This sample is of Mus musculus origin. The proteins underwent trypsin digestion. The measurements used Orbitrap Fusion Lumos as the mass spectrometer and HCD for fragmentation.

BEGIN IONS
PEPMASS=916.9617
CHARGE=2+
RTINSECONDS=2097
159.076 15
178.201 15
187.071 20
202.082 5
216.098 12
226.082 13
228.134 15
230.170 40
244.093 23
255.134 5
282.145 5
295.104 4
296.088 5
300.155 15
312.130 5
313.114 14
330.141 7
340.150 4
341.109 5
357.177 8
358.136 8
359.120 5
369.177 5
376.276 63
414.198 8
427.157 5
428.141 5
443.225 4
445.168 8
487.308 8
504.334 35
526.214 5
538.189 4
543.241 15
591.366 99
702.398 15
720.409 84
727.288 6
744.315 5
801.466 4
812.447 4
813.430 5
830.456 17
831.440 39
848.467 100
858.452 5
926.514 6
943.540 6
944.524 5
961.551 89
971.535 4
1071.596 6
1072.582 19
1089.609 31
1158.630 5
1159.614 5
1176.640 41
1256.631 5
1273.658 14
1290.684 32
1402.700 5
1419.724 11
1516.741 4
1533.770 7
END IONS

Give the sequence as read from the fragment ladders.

Charge 2+ and m/z 916.9617 put the neutral mass of the precursor at 1831.909 Da.

The y series goes from the C-terminus, and its starting value is water plus a proton (19.018):
y1 376.276: +357.258 = K(+229.16)
y2 504.334: +128.058 = Q
y3 591.366: +87.032 = S
y4 720.409: +129.043 = E
y5 848.467: +128.058 = Q
y6 961.551: +113.084 = L/I
y7 1089.609: +128.058 = Q
y8 1176.640: +87.031 = S
y9 1290.684: +114.044 = N
y10 1419.724: +129.040 = E
y11 1533.770: +114.046 = N
MH+ - last y ion: 299.15 = possibly L/I + W (order not shown)

b ions, from the N-terminus, starting at a proton (1.007):
b ion 187.071: +186.064 = possibly W, or A + D, or E + G (order not shown)
b ion 300.155: +113.084 = L/I
b ion 414.198: +114.043 = N
b ion 543.241: +129.043 = E
b ion 744.315: +201.074 = possibly N + S (order not shown)

From these steps alone: <gap 186.064>LNENSQLQESQK[TMT6plex]. L is written for L/I.

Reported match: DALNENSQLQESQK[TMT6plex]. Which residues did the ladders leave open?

186.064 Da is DA, whose residues add up to 186.064.
Peptide mass: 1831.911 Da (calculated).

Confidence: high
Peaks accounted for:
  848.467 y5
  591.366 y3
  961.551 y6
  720.409 y4
  376.276 y1
  1176.640 y8
  230.170 tag ion
  831.440 y5-17
  504.334 y2
  1290.684 y9
  1089.609 y7
  244.093 int NE
  187.071 b2
  1072.582 y7-17
  830.456 y5-18
  300.155 b3
  159.076 a2
  543.241 b5
  228.134 int LN
  702.398 y4-18
  1273.658 y9-17
  226.082 int NE-18
  216.098 int SQ
  1419.724 y10
  487.308 y2-17
  357.177 int LNE
  445.168 int NENS
  414.198 b4
  358.136 int NEN
  1533.770 y11
  330.141 int NSQ
  1071.596 y7-18
  943.540 y6-18
  727.288 b7-17
  312.130 int NSQ-18
  1159.614 y8-17
  1158.630 y8-18
  1402.700 y10-17
  526.214 b5-17
  744.315 b7
  282.145 b3-18
  944.524 y6-17
  202.082 int NS
  443.225 int NSQL
  1516.741 y11-17